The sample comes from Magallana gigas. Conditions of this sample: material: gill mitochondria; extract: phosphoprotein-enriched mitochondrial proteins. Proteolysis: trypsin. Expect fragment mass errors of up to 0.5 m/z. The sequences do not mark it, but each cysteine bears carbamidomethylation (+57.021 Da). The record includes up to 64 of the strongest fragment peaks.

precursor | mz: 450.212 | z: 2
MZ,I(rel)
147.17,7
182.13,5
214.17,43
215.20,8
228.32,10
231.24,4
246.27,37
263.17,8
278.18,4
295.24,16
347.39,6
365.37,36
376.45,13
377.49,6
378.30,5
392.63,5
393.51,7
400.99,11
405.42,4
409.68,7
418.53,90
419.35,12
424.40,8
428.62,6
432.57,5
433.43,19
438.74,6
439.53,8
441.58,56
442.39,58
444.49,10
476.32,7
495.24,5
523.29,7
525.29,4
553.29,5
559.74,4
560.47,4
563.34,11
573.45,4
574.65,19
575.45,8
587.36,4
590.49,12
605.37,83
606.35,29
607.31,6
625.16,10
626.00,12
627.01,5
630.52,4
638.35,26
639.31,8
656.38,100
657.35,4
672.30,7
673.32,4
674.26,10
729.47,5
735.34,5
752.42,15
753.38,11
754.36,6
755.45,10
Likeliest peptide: FM(ox)EETVK (prob. 0.99)
Modified residues: oxidation on M2
Matched intensity: 30%
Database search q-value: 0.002
Observed mass: 898.409 Da
Order taken from the database: none
Peak assignments:
* 147.17 = y1
* 246.27 = y2
* 347.39 = y3
* 476.32 = y4
* 605.37 = y5
* 752.42 = y6
* 295.24 = b2
* 553.29 = b4
* 753.38 = b6
* 228.32 = y2-H2O
* 587.36 = y5-H2O
* 525.29 = a4
* 441.58 = p-H2O^2
* 606.35 = y5 iso1
* 754.36 = b6 iso1